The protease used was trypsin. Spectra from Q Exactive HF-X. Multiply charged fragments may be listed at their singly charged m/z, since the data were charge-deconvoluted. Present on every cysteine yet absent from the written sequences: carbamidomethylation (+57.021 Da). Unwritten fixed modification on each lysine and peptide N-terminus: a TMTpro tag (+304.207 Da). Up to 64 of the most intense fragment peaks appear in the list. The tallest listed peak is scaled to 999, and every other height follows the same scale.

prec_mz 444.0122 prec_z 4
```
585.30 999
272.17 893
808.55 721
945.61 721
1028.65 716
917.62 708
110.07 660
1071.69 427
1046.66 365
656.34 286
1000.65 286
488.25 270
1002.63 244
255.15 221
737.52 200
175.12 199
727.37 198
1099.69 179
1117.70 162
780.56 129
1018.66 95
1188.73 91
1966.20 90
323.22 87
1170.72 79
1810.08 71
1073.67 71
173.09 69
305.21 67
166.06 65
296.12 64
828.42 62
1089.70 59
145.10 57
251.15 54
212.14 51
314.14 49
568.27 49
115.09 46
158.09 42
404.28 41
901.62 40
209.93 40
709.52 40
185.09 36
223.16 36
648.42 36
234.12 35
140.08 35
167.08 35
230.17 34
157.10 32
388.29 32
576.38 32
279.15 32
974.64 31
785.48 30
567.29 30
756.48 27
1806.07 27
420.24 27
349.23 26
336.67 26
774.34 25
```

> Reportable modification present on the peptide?
Nope.

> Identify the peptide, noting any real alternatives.
1. KAHTAAPSEPR (0.99)

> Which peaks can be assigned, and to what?
y5 585.30; y2 272.17; b2 808.55; b3 945.61; b4-H2O 1028.65; a3 917.62; Imm-H 110.07; b4 1046.66; y6 656.34; y4 488.25; y2-NH3 255.15; b1 737.52; y1 175.12; y7 727.37; b5-H2O 1099.69; b5 1117.70; a2 780.56; a4 1018.66; b6 1188.73; b6-H2O 1170.72; internal TA 173.09; cleaved tag 305.21; internal PSE-H2O 296.12; y8 828.42; a5 1089.70; internal TA-CO 145.10; internal PSE 314.14; y5-NH3 568.27; y1-NH3 158.09; a1 709.52; internal PS 185.09; internal PS-H2O 167.08; internal PS-CO 157.10; y5-H2O 567.29

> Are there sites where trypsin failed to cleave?
Missed sites: 1, after K1.

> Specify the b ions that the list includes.
b1, b2, b3, b4, b5 and b6.

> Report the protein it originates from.
Proteolipid protein 2 (PLP2, A0A9F5N789), residues 137 to 147.

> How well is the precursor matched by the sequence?
The calculated m/z is 444.0120, so the error is +0.4 ppm.